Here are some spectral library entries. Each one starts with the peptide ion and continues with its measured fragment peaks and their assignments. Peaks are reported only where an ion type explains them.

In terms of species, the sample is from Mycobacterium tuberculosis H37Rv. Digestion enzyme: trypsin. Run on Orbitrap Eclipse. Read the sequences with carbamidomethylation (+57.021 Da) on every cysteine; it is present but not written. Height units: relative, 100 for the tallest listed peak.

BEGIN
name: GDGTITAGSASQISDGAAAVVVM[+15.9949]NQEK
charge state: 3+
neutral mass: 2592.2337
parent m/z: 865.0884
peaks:
1159.569,15 = b13;
1104.571,38 = y10;
1046.476,33 = b12;
1033.538,34 = y9;
1028.471,30 = b12-H2O;
969.543,31 = y9-CH4SO;
962.498,50 = y8;
898.500,48 = y8-CH4SO;
863.431,100 = y7;
799.430,59 = y7-CH4SO;
764.363,73 = y6;
746.344,15 = y6-H2O;
700.364,61 = y6-CH4SO;
665.292,69 = y5;
616.292,18 = b7;
601.293,30 = y5-CH4SO;
598.287,17 = b7-H2O;
545.256,17 = b6;
527.251,16 = b6-H2O;
518.260,50 = y4;
501.229,18 = y4-NH3;
444.210,18 = b5;
426.199,38 = b5-H2O;
331.126,33 = b4;
313.115,43 = b4-H2O;
260.089,15 = int. SDG;
129.102,17 = y1-H2O
END
Confidence in the match: 99%

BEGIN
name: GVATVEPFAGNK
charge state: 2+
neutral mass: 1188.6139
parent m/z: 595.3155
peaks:
1033.533,28 = y10;
962.495,28 = y9;
861.445,33 = y8;
762.380,44 = y7;
744.370,28 = y7-H2O;
633.337,100 = y6;
616.311,10 = y6-NH3;
586.304,8 = parent-H2O(2+);
389.215,15 = y4;
329.182,11 = b4;
318.178,17 = y3;
311.172,23 = b4-H2O;
228.134,15 = b3;
201.123,11 = int. TV;
183.112,8 = int. TV-H2O;
173.128,13 = int. TV-CO;
173.092,12 = int. AT;
171.113,11 = int. VA;
157.097,23 = b2;
147.113,7 = y1;
145.097,6 = int. AT-CO;
143.118,7 = int. VA-CO;
129.102,65 = a2;
120.080,9 = imm F
END
Confidence in the match: 99%

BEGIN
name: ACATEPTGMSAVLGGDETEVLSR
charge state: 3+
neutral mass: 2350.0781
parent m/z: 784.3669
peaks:
1274.660,8 = y12;
1175.591,41 = y11;
1077.434,14 = b11;
1062.506,100 = y10;
1059.426,9 = b11-H2O;
1044.502,6 = y10-H2O;
1005.485,31 = y9;
988.394,8 = b10-H2O;
948.463,9 = y8;
919.365,6 = b9;
833.437,14 = y7;
815.423,3 = y7-H2O;
788.325,8 = b8;
770.320,3 = b8-H2O;
731.303,4 = b7;
704.395,13 = y6;
603.346,6 = y5;
545.240,5 = int. PTGMSA;
533.203,10 = b5;
515.191,9 = b5-H2O;
474.303,11 = y4;
404.160,4 = b4;
387.168,3 = int. PTGM;
386.152,6 = b4-H2O;
375.234,10 = y3;
303.112,6 = b3;
262.150,10 = y2;
232.074,11 = b2;
175.118,7 = y1
END
Confidence in the match: 99%